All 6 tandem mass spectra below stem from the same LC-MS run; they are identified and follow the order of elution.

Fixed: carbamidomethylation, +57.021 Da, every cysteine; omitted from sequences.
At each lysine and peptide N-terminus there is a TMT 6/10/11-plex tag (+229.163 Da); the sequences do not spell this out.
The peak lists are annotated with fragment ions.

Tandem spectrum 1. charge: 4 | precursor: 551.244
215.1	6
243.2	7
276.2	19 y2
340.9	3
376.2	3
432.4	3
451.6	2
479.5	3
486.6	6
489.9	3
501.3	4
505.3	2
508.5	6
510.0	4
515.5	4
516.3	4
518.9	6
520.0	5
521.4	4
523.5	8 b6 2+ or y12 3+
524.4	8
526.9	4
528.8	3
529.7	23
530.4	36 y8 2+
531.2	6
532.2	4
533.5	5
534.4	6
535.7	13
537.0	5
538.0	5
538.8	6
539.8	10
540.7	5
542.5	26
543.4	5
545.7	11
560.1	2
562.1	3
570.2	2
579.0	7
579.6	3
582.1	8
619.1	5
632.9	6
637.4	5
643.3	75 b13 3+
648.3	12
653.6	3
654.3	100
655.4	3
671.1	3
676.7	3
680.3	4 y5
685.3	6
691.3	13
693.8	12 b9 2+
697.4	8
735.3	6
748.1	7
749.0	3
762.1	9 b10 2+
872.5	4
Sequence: EQFCDHPLEHCEDTR
Estimated confidence: fairly high
Next best: n/a
Theoretical neutral mass: 2200.9469 Da

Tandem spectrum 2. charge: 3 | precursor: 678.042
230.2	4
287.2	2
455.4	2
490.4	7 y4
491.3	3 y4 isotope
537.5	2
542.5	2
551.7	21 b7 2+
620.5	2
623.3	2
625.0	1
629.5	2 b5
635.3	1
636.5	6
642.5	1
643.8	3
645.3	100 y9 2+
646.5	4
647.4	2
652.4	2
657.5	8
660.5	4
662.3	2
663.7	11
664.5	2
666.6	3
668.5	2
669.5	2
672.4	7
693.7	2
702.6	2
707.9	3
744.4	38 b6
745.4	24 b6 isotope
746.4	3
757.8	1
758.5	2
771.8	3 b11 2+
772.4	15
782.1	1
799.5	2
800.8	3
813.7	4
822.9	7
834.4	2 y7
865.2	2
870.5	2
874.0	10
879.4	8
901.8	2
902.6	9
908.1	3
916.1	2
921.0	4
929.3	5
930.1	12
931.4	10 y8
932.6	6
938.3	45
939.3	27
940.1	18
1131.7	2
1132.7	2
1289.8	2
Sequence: GPSASDKPSQETLTR
Estimated confidence: high
Next best: n/a
Theoretical neutral mass: 2031.1002 Da

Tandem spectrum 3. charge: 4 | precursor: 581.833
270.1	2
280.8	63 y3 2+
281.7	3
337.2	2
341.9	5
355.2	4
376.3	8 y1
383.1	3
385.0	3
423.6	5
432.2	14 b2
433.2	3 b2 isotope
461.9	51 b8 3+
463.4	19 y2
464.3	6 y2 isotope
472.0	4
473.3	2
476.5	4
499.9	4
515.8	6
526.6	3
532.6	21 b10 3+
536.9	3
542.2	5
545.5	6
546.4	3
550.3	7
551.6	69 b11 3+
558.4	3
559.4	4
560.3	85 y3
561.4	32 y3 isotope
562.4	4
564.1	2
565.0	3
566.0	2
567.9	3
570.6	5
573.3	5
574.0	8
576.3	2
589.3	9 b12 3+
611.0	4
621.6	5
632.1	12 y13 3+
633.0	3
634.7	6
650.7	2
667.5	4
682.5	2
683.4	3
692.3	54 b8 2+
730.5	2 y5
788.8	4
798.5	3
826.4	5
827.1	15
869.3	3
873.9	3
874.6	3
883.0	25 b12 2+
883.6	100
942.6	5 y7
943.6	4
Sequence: SDLHIKDDPDGIPSK
Estimated confidence: high
Next best: n/a
Theoretical neutral mass: 2323.2992 Da

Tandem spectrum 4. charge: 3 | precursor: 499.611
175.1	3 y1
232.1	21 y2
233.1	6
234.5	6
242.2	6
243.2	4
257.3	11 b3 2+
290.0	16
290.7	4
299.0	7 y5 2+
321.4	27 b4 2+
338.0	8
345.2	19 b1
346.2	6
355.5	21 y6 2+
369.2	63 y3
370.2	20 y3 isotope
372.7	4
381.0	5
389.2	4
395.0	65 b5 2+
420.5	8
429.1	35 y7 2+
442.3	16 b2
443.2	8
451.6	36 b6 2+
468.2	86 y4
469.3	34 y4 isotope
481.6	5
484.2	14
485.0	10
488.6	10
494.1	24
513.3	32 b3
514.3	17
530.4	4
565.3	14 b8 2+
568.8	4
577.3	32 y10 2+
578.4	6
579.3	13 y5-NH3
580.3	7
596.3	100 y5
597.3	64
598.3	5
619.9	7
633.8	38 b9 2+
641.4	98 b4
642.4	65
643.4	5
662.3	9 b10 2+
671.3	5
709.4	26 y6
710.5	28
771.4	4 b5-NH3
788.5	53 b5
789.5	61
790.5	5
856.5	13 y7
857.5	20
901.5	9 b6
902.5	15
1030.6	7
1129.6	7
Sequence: DPAQFLQVHGR
Estimated confidence: high
Next best: n/a
Theoretical neutral mass: 1495.8099 Da

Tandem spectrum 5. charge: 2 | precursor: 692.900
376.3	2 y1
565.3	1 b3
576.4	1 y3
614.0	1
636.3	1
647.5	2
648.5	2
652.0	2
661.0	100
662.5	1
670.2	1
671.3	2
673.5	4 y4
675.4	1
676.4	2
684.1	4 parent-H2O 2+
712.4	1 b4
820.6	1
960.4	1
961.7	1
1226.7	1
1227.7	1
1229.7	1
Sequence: TSM(ox)FPSLK
Estimated confidence: fairly high
Next best: n/a
Theoretical neutral mass: 1383.7838 Da

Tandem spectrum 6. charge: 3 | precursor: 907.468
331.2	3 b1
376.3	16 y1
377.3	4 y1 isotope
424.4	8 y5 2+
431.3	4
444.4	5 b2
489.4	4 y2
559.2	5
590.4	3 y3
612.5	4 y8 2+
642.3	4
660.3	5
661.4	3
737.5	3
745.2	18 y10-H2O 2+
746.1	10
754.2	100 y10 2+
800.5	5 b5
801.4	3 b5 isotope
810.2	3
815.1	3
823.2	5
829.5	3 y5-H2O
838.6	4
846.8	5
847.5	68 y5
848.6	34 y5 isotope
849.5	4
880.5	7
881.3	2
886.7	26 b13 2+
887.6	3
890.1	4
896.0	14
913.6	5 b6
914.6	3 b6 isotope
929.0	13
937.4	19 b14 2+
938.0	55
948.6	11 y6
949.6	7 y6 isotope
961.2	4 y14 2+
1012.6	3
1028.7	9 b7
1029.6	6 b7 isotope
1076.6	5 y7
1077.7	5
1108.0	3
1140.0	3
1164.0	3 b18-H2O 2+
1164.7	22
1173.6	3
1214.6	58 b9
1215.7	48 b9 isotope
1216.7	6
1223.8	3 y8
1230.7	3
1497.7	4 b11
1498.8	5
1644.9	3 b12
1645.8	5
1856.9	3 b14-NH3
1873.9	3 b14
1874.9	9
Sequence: TLPMQIDGEPWM(ox)QTPCTIK
Estimated confidence: high
Next best: n/a
Theoretical neutral mass: 2719.3789 Da

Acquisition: Sample origin: Homo sapiens. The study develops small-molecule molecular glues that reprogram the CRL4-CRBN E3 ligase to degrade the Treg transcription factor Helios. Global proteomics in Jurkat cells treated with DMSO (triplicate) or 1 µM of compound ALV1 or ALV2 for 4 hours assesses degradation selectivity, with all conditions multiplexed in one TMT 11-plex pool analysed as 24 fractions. The sample: run type: fraction series; strain: Jurkat; material: cells; health: T-cell acute lymphoblastic leukemia cell line; time: 4 hours; tmt channels: vehicle (DMSO) x3, ALV1 1 µM, ALV2 1 µM; fraction: 23. The sample was digested using trypsin. MS instrument: Orbitrap Fusion Lumos | fragmentation: CID. Fragment masses are of low resolution, good to about 0.5 m/z.